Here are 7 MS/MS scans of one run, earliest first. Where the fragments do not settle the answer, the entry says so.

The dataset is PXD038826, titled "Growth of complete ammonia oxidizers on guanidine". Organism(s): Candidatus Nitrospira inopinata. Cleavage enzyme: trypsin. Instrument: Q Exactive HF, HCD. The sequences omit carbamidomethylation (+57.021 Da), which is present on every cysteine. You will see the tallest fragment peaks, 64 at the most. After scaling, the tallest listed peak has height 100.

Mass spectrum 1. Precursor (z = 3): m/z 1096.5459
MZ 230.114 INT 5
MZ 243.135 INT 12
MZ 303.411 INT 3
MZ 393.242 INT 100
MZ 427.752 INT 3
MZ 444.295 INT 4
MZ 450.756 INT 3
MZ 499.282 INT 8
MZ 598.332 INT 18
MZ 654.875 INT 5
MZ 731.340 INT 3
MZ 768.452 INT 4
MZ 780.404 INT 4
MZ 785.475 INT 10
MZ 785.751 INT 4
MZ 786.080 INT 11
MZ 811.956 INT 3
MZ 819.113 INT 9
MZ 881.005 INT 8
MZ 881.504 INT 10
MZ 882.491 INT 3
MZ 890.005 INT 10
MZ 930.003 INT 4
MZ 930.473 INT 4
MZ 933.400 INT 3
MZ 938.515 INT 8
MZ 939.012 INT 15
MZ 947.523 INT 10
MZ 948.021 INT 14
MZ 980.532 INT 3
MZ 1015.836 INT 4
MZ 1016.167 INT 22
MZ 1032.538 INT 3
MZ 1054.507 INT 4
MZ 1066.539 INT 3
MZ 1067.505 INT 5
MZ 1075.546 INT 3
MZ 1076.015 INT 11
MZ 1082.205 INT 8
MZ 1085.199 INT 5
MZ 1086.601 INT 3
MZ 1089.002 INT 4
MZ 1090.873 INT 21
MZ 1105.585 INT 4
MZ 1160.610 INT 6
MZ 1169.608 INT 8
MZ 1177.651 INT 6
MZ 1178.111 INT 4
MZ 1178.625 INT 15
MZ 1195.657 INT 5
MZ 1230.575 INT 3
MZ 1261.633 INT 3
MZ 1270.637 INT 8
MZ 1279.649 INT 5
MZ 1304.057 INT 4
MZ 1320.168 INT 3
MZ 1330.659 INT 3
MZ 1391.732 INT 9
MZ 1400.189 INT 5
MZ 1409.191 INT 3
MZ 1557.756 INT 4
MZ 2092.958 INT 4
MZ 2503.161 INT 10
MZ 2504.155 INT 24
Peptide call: LETQCVSDQFADDRNTVIPTPN(+0.98)GQRGIVR
P(correct): 90%
Theoretical neutral mass: 3286.6001 Da
Precursor error: +4.8 ppm
Bonds covered: 12 of 28
Taxon: Candidatus Nitrospira
Residues the ladder does not order: L1-E2, T3-V6, S7-D8, Q9-D12, N15-V17, P19-T20, G23-R25, G26-R29
Matched peaks: 444.30 y4, 785.48 y7, 393.24 y7²⁺, 450.76 y8²⁺, 499.28 y9²⁺, 1195.66 y11, 598.33 y11²⁺, 654.88 y12²⁺, 811.96 y15²⁺, 890.01 y16²⁺, 947.52 y17²⁺, 1178.11 y21²⁺, 1015.84 y27³⁺, 243.14 b2, 731.34 b6, 933.40 b8, 2092.96 b18, 2503.16 b22, 768.45 y7-NH3, 980.53 y9-NH3, 1177.65 y11-H2O, 1178.63 y11-NH3, 881.01 y16-H2O²⁺, 938.52 y17-H2O²⁺, 939.01 y17-NH3²⁺, 1169.61 y21-NH3²⁺, 1270.64 y23-NH3²⁺, 1320.17 y24-NH3²⁺, 1400.19 y25-NH3²⁺, 1090.87 prec-NH3³⁺, 230.11 int. TQ, 881.50 y16-H2O²⁺ M+1, 948.02 y17²⁺ M+1, 2504.16 b22 M+1

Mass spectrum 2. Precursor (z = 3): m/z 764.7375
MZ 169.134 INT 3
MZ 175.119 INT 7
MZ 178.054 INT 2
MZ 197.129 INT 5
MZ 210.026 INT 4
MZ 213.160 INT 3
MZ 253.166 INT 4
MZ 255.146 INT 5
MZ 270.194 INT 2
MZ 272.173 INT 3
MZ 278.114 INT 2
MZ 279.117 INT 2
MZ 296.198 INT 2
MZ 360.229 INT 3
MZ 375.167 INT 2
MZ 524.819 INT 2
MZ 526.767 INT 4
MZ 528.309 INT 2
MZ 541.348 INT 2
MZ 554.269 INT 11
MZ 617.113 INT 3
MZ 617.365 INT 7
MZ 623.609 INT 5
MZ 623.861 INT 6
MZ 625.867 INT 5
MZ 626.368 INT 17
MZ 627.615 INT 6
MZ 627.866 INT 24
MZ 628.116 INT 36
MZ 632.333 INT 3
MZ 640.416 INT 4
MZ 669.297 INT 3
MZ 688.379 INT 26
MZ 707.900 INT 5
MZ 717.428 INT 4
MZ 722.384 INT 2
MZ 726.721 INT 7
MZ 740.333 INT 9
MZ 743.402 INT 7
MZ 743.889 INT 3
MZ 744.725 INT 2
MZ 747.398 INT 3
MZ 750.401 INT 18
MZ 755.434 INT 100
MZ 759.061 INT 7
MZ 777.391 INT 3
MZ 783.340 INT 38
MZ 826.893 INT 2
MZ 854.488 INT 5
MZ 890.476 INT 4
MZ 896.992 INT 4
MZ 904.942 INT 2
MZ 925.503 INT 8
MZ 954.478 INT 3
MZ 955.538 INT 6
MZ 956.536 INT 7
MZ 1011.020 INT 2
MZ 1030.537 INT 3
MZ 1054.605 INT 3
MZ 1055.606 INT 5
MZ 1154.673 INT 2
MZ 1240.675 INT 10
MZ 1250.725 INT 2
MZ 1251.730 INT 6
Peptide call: (+43.01)-ADGRGPADIRPITCEVGVLPR
P(correct): 75%
Matched peaks: 175.12 y1, 272.17 y2, 541.35 y5, 640.42 y6, 1030.54 y9, 1240.68 y11, 755.43 y13²⁺, 896.99 y16²⁺, 925.50 y17²⁺, 688.38 y19³⁺, 726.72 y20³⁺, 783.34 b8, 526.77 b10²⁺, 826.89 b15²⁺, 904.94 b17²⁺, 954.48 b18²⁺, 1011.02 b19²⁺, 255.15 y2-NH3, 759.06 prec-NH3³⁺, 213.16 int. VL, 270.19 int. IR

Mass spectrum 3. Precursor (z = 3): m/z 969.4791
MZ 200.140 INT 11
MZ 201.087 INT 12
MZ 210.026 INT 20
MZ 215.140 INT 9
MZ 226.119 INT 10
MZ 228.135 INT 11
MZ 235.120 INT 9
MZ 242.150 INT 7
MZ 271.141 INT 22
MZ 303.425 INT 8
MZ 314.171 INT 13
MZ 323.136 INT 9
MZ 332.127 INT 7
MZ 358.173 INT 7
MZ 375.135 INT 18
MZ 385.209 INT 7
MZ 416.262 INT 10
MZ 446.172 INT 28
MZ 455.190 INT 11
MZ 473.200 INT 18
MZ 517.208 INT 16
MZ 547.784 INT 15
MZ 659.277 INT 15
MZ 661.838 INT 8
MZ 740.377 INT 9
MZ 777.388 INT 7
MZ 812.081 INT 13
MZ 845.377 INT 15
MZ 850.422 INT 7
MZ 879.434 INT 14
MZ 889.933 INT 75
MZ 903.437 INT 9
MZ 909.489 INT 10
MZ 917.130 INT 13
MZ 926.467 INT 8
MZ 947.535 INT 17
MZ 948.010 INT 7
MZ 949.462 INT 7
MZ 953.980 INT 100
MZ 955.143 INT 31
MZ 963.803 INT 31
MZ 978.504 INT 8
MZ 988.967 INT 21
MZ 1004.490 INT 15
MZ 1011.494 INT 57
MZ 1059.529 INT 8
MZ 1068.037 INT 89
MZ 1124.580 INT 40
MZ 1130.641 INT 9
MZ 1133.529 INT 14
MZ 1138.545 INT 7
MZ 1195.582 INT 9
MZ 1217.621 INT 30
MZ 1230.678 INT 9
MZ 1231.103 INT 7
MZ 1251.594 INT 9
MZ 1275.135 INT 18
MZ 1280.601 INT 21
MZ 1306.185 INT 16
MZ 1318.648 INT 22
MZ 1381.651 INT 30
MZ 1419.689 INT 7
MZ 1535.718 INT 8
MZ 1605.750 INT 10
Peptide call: (+43.01)-NLSDWLLDKPETEVEERYTELGAR
P(correct): 35%
Matched peaks: 416.26 y4, 547.78 y9²⁺, 661.84 y11²⁺, 889.93 y15²⁺, 953.98 y16²⁺, 1011.49 y17²⁺, 1068.04 y18²⁺, 1124.58 y19²⁺, 1217.62 y20²⁺, 1275.14 y21²⁺, 850.42 y21³⁺, 1318.65 y22²⁺, 879.43 y22³⁺, 917.13 y23³⁺, 271.14 b2, 358.17 b3, 473.20 b4, 659.28 b5, 1059.53 y18-NH3²⁺, 455.19 b4-H2O, 963.80 prec-NH3³⁺, 242.15 int. LGA

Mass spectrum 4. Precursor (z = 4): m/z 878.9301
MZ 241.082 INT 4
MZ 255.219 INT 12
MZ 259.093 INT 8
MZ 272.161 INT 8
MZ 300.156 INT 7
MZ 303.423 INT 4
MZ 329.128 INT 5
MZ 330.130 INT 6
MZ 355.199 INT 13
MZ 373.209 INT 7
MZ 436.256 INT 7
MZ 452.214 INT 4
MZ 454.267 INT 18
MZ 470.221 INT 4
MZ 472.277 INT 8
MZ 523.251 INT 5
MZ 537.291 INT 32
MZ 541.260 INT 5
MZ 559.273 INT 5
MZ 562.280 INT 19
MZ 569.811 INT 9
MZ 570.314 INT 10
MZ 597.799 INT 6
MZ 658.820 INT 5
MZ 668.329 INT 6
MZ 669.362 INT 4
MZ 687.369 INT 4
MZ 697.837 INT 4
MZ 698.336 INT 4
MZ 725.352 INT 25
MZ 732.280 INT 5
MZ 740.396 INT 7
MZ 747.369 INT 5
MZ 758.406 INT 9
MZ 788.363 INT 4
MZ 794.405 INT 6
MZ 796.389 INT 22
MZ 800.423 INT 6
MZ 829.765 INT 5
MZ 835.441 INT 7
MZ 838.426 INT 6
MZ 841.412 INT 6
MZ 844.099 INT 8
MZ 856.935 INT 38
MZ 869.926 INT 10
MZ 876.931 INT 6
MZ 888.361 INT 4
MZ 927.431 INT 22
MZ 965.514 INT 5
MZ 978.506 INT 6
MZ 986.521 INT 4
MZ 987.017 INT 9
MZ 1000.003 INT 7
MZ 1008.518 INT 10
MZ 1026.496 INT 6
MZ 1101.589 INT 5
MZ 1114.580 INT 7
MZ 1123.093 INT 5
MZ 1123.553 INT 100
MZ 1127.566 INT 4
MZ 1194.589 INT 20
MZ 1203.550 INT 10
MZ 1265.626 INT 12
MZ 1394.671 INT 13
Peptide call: TVATVSQASENDLEEAIASTVEAAPVMAGMPGHAR selected as M+2
P(correct): 98%
Theoretical neutral mass: 3509.6766 Da
Bonds covered: 19 of 34
Taxon: Candidatus Nitrospira
Residues the ladder does not order: T1-A3, S6-Q7, S9-D12, L13-I17, S19-T20, P31-R35
Matched peaks: 537.29 y5, 668.33 y6, 725.35 y7, 796.39 y8, 927.43 y9, 1026.50 y10, 1123.55 y11, 562.28 y11²⁺, 1194.59 y12, 597.80 y12²⁺, 1265.63 y13, 1394.67 y14, 697.84 y14²⁺, 747.37 y15²⁺, 841.41 y17²⁺, 876.93 y18²⁺, 272.16 b3, 373.21 b4, 472.28 b5, 687.37 b7, 758.41 b8, 1203.55 b12, 355.20 b4-H2O, 454.27 b5-H2O, 669.36 b7-H2O, 740.40 b8-H2O, 241.08 int. EE-H2O, 259.09 int. EE, 300.16 int. VEA, 330.13 int. EEA, 698.34 y14²⁺ M+1

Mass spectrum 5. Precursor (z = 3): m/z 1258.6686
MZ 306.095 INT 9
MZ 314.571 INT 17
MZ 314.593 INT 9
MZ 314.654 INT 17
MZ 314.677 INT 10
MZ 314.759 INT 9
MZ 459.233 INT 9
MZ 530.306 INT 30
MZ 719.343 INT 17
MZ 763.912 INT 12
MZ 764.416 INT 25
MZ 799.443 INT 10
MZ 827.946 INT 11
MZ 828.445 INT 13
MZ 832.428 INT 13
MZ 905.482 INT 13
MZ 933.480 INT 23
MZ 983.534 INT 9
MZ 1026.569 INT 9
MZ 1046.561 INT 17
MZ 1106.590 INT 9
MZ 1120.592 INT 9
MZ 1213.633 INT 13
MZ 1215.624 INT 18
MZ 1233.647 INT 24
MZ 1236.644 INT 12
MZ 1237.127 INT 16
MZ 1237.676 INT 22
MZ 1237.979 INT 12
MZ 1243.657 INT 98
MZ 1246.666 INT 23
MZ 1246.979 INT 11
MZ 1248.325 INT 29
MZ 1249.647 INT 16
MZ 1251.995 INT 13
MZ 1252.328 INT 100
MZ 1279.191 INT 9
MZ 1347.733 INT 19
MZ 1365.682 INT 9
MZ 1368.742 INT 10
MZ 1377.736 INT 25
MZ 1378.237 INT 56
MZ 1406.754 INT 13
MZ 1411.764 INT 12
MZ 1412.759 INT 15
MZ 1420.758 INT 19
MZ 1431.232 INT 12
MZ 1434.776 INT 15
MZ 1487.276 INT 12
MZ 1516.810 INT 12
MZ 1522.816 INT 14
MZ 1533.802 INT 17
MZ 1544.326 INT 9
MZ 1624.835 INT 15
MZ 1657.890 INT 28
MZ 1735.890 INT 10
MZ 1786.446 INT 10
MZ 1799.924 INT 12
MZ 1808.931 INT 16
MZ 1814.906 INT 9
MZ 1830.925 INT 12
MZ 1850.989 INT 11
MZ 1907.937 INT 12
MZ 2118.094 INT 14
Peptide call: STNRNLILNGTWRQPITSWWTSLLTLSQSNQR selected as M+2
P(correct): 80%
Could also be: STNRNLILNGTWRQ(+0.98)PITSWWTSLLTLSQSNQR selected as M+1 (10%)
The 1 Da shift has two readings: isotope or deamidation.
Taxon: Candidatus Nitrospira
Matched peaks, assuming the first: 719.34 y6, 832.43 y7, 933.48 y8, 1046.56 y9, 1246.67 y11, 1347.73 y12, 1533.80 y13, 2118.09 y18, 1487.28 y25²⁺, 459.23 b4, 799.44 b7, 1026.57 b9, 763.91 b13²⁺, 827.95 b14²⁺, 983.53 b17²⁺, 1252.00 prec-H2O³⁺, 1252.33 prec-NH3³⁺, 764.42 b13²⁺ M+1, 828.45 b14²⁺ M+1

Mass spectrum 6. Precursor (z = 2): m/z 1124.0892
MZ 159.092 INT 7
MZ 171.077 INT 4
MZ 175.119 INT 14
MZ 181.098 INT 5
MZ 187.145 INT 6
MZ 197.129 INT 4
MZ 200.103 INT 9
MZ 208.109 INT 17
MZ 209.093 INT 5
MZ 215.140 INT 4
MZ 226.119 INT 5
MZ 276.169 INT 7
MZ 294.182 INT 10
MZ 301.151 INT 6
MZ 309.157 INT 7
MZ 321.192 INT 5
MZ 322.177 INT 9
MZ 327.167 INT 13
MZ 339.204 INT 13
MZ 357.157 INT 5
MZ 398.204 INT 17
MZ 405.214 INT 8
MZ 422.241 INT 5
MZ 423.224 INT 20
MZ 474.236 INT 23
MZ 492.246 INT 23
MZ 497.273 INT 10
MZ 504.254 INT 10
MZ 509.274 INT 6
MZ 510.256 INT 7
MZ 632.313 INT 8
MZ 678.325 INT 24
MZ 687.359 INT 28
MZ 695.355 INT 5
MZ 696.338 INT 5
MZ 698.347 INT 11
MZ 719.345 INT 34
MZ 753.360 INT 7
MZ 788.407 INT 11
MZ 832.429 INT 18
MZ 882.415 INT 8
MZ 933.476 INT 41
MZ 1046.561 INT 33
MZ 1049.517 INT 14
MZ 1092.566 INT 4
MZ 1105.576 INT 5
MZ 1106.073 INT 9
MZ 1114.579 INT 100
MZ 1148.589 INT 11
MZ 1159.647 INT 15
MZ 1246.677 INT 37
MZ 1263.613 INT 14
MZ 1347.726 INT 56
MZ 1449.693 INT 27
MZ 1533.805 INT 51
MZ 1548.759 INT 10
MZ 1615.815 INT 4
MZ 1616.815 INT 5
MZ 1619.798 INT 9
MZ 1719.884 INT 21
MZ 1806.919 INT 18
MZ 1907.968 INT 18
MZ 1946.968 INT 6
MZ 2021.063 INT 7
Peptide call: QPITSWWTSLLTLSQSNQR selected as M+1
P(correct): 99%
Theoretical neutral mass: 2245.1491 Da
Bonds covered: 15 of 18
Taxon: Candidatus Nitrospira
Residues the ladder does not order: Q1-P2, S16-Q18
Matched peaks: 175.12 y1, 504.25 y4, 632.31 y5, 719.35 y6, 832.43 y7, 933.48 y8, 1046.56 y9, 1159.65 y10, 1246.68 y11, 1347.73 y12, 1533.81 y13, 1719.88 y14, 1806.92 y15, 1907.97 y16, 2021.06 y17, 226.12 b2, 339.20 b3, 208.11 b2-H2O, 209.09 b2-NH3, 321.19 b3-H2O, 322.18 b3-NH3, 422.24 b4-H2O, 423.22 b4-NH3, 509.27 b5-H2O, 510.26 b5-NH3, 695.36 b6-H2O, 696.34 b6-NH3, 882.42 b7-NH3, 1114.58 prec-H2O²⁺, 187.15 int. IT-CO, 197.13 int. IT-H2O, 215.14 int. IT, 159.09 imm. W

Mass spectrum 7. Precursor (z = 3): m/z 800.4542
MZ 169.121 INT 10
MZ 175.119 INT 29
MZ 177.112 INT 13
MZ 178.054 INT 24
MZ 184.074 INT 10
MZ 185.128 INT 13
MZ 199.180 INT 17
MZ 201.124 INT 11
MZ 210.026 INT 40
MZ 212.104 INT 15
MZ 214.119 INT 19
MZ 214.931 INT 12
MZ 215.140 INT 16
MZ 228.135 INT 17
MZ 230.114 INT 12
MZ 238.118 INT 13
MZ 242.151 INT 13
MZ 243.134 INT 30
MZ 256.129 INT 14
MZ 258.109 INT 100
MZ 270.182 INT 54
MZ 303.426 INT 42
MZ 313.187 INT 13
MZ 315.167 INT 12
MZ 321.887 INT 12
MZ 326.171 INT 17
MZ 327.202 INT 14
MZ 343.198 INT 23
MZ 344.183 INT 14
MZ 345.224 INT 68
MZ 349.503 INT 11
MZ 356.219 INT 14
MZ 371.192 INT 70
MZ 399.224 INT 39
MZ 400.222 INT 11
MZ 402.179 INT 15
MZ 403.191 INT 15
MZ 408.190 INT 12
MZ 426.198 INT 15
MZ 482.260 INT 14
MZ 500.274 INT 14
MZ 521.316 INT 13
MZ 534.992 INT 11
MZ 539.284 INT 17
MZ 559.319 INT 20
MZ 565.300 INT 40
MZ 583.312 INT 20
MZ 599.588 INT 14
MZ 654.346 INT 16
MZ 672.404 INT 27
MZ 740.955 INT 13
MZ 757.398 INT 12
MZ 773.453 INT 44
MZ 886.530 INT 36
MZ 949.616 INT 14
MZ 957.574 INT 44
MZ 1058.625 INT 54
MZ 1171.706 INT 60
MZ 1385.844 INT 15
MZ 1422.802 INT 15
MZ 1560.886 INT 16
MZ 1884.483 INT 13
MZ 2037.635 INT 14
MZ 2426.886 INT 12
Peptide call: (+43.01)-LLETTAPASSTILTALTIVDGIR
P(correct): 85%
Theoretical neutral mass: 2398.3319 Da
Precursor error: +3.7 ppm
Bonds covered: 13 of 22
Taxon: Candidatus Nitrospira
Residues the ladder does not order: L1-L2, T5-S10, T11-I12, V19-D20, G21-I22
Matched peaks: 175.12 y1, 345.22 y3, 559.32 y5, 672.40 y6, 773.45 y7, 886.53 y8, 957.57 y9, 1058.63 y10, 1171.71 y11, 1385.84 y13, 270.18 b2, 399.22 b3, 500.27 b4, 482.26 b4-H2O, 583.31 b5-H2O, 654.35 b6-H2O, 238.12 int. PAS-H2O, 256.13 int. PAS, 326.17 int. LET-H2O, 344.18 int. LET, 371.19 int. TTAP